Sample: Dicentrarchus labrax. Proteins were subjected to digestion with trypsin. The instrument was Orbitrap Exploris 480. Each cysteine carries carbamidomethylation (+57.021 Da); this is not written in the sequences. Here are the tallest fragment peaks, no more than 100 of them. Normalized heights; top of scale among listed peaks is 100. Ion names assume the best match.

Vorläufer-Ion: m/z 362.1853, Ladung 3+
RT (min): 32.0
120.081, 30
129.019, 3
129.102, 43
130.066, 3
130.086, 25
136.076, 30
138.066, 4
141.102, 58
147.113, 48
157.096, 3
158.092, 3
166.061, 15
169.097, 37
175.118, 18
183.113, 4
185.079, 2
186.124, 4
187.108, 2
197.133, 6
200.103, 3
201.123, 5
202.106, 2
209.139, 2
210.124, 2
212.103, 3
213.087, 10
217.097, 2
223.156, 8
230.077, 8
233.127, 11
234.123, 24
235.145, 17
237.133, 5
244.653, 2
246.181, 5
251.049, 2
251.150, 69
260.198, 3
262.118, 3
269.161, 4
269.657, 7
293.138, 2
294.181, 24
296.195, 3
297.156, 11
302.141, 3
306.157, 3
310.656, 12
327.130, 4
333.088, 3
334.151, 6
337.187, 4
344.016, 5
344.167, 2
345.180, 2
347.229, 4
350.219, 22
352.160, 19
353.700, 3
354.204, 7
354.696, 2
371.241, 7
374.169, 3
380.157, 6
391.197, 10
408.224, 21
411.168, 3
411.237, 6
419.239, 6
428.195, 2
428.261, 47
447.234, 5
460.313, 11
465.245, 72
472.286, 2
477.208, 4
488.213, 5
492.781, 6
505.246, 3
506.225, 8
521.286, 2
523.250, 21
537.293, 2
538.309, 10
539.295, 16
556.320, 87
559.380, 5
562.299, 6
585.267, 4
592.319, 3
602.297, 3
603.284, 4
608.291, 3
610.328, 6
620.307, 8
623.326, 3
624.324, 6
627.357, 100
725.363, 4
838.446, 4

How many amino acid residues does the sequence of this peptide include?
A total of 9 residues.

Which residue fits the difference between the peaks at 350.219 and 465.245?
The interval measures 115.026 and matches aspartate (D), residue mass 115.027.

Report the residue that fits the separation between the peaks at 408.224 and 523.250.
Gap 115.026: aspartate (D), residue mass 115.027.

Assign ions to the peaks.
147.113 = y1 | 294.181 = y2 | 408.224 = y3 | 523.250 = y4 | 620.307 = y5 | 310.656 = y5++ | 251.150 = b2 | 350.219 = b3 | 465.245 = b4 | 233.127 = b4++ | 562.299 = b5 | 129.102 = y1-H2O | 130.086 = y1-NH3 | 391.197 = y3-NH3 | 506.225 = y4-NH3 | 602.297 = y5-H2O | 302.141 = y5-NH3++ | 447.234 = b4-H2O | 223.156 = a2 | 327.130 = internal-PDN | 352.160 = internal-HVD | 120.081 = Imm-F

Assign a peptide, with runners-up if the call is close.
LHVDPDNFK (firm)

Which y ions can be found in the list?
y1, y2, y3, y4 and y5.